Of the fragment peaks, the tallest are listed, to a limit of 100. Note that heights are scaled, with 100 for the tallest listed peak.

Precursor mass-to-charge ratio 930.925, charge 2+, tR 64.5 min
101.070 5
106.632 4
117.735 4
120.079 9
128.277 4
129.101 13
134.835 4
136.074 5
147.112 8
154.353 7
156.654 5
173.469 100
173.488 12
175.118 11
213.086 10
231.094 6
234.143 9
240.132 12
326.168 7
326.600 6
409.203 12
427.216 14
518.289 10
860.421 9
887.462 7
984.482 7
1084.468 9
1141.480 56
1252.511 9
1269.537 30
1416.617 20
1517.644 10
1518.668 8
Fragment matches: 101.070 is imm. Q | 120.079 is imm. F | 136.074 is imm. Y | 175.118 is y1 | 213.086 is b2-H2O | 231.094 is b2 | 326.168 is b3-H2O | 427.216 is b4-H2O | 518.289 is y4 | 1084.468 is y8 | 1141.480 is y9 | 1252.511 is y10-NH3 | 1269.537 is y10 | 1416.617 is y11 | 1517.644 is y12
Best hit: ETITFQGC[+57.0215]QYDETIR
Probability correct: 0.99
Mods: carbamidomethylation on C8 | Elemental formula: C79H121N21O29S | Measured neutral mass: 1859.835 Da | Order taken from the database: E1-T2, C8-D11, E12-I14

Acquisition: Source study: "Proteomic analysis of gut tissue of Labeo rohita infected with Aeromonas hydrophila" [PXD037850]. Source organism: Labeo rohita. Recorded for this sample: material: intestine tissue; treatment: vehicle (PBS injection); time: 48 hours post infection. The protease here was trypsin. Acquired on Orbitrap Fusion with HCD.